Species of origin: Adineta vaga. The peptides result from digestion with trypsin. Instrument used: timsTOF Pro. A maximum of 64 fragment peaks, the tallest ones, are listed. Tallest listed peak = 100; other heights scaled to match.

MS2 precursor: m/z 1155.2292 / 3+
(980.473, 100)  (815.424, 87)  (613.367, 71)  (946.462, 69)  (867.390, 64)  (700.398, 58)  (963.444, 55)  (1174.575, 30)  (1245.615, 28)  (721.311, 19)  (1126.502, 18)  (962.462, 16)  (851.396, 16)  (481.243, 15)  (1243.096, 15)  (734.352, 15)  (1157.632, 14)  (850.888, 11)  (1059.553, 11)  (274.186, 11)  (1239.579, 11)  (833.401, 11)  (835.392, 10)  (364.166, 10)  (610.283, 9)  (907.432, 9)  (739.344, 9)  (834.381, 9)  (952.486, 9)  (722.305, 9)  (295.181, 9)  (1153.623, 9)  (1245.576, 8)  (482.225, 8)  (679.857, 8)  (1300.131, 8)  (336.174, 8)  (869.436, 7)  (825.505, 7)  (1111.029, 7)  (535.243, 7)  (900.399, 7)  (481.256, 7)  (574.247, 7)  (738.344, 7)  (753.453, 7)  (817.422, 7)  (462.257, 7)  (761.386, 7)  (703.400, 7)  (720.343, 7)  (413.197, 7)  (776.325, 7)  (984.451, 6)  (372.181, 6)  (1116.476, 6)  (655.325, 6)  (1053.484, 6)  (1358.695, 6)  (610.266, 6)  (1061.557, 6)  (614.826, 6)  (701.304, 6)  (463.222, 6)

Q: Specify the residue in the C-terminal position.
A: The residue is arginine (R).

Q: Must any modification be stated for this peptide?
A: No modification to report.

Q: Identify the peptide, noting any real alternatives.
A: FSFVEQEIPETTYELEYLADLMDSPELVR (prob. 0.99)

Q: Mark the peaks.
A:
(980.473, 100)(b8)  (815.424, 87)(y7)  (613.367, 71)(y5)  (946.462, 69)(y8)  (867.390, 64)(b7)  (700.398, 58)(y6)  (963.444, 55)(b8-17)  (1174.575, 30)(y10)  (1245.615, 28)(y11)  (721.311, 19)(b6-17)  (1126.502, 18)(?)  (962.462, 16)(b8-18)  (851.396, 16)(?)  (481.243, 15)(b4)  (1243.096, 15)(?)  (734.352, 15)(?)  (1157.632, 14)(?)  (850.888, 11)(?)  (1059.553, 11)(y9)  (274.186, 11)(y2)  (1239.579, 11)(?)  (833.401, 11)(?)  (835.392, 10)(?)  (364.166, 10)(b3-18)  (610.283, 9)(b5)  (907.432, 9)(?)  (739.344, 9)(?)  (834.381, 9)(?)  (952.486, 9)(?)  (722.305, 9)(?)  (295.181, 9)(?)  (1153.623, 9)(?)  (1245.576, 8)(?)  (482.225, 8)(?)  (679.857, 8)(y12^2)  (1300.131, 8)(?)  (336.174, 8)(?)  (869.436, 7)(?)  (825.505, 7)(?)  (1111.029, 7)(?)  (535.243, 7)(int(YELE))  (900.399, 7)(?)  (481.256, 7)(?)  (574.247, 7)(?)  (738.344, 7)(b6)  (753.453, 7)(?)  (817.422, 7)(?)  (462.257, 7)(?)  (761.386, 7)(y13^2)  (703.400, 7)(?)  (720.343, 7)(b6-18)  (413.197, 7)(?)  (776.325, 7)(?)  (984.451, 6)(?)  (372.181, 6)(?)  (1116.476, 6)(?)  (655.325, 6)(?)  (1053.484, 6)(?)  (1358.695, 6)(y12)  (610.266, 6)(?)  (1061.557, 6)(?)  (614.826, 6)(?)  (701.304, 6)(?)  (463.222, 6)(?)

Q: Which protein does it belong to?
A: 116 kDa U5 small nuclear ribonucleoprotein component (BJG266_LOCUS9322, A0A813PHM5, Adineta steineri), residues 113 to 141 (shared; other genes: 2).

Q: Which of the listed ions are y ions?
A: y2, y5, y6, y7, y8, y9, y10, y11, y12 and y13.

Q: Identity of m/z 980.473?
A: m/z 980.473 represents b8, namely the first 8 residues (FSFVEQEI), charge 1+.

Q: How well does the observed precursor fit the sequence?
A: Taking 1155.2216 as the calculated m/z, the error equals +6.6 ppm.